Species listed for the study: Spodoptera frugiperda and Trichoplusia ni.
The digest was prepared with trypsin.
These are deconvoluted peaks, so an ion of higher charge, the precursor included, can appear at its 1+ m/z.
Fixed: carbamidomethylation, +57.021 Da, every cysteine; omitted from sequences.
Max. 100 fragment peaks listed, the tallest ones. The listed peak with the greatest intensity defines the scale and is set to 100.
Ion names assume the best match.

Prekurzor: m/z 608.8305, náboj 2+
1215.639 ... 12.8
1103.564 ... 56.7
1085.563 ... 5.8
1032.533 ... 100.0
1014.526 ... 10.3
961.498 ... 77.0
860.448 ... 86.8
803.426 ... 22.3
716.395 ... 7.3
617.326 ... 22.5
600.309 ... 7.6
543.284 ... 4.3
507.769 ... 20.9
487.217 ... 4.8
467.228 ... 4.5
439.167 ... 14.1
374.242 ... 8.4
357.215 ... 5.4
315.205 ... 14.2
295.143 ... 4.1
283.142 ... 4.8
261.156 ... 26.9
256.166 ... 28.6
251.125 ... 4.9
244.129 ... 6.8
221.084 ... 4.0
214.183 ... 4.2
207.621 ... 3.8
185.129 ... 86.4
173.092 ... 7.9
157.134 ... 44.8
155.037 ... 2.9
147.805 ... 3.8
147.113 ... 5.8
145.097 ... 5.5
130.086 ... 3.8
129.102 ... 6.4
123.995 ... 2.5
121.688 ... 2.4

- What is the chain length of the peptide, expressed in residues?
  12 residues long.

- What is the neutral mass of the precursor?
  1215.646 Da; that is (m/z − 1.00728) times 2.

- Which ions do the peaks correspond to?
  147.113 y1+, 261.156 y2+, 374.242 y3+, 617.326 y5+, 716.395 y6+, 803.426 y7+, 860.448 y8+, 961.498 y9+, 1032.533 y10+, 1103.564 y11+, 185.129 b2+, 256.166 b3+, 357.215 b4+, 129.102 y1-H2O+, 130.086 y1-NH3+, 244.129 y2-NH3+, 1014.526 y10-H2O+, 507.769 y10-H2O++, 1085.563 y11-H2O+, 543.284 y11-H2O++, 157.134 a2+, 145.097 internal AT-CO, 173.092 internal AT

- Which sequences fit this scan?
  #1 IAATGSVNEINK [99%]